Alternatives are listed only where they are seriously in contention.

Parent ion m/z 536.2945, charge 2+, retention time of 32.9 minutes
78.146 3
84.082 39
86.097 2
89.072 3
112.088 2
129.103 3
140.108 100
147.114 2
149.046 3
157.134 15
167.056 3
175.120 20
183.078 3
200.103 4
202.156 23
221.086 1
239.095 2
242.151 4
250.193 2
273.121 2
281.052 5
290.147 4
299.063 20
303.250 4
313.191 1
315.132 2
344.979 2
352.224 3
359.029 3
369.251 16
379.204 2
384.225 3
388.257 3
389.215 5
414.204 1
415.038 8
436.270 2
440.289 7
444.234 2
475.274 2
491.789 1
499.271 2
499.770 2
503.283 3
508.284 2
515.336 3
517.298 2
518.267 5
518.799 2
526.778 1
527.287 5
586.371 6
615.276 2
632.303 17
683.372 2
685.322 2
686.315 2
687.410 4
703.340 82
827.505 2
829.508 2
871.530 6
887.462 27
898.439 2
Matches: {"K[Propionyl]K[Propionyl]ANEVDR": "probable"}
Elemental formula: C45H78N14O16
Calculated monoisotopic mass: 1070.5720 Da
Error: +2.3 ppm
Share of listed intensity explained: 42%
Bonds covered: 6 of 7
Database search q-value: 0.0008
Measured neutral mass: 1070.574 Da
Residues whose order the peaks leave open: N4-E5
Fragment annotation: imm. R-NH3 (112.088); a1 (157.134); y1 (175.120); y2-NH3 (273.121); y2 (290.147); int ANE (315.132); b2-NH3 (352.224); b2 (369.251); y3 (389.215); b3 (440.289); y7²⁺ (444.234); parent-H2O²⁺ (527.287); y5-NH3 (615.276); y5 (632.303); b5 (683.372); y6-NH3 (686.315); y6 (703.340); y7 (887.462)

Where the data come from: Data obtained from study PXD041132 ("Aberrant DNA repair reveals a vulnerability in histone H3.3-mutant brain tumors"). The origin of the sample is Homo sapiens. The sample: strain: U2OS; material: cells (histone gel bands from total extract). Protein cleavage by trypsin. Spectra were acquired by HCD fragmentation; the instrument was Q Exactive HF.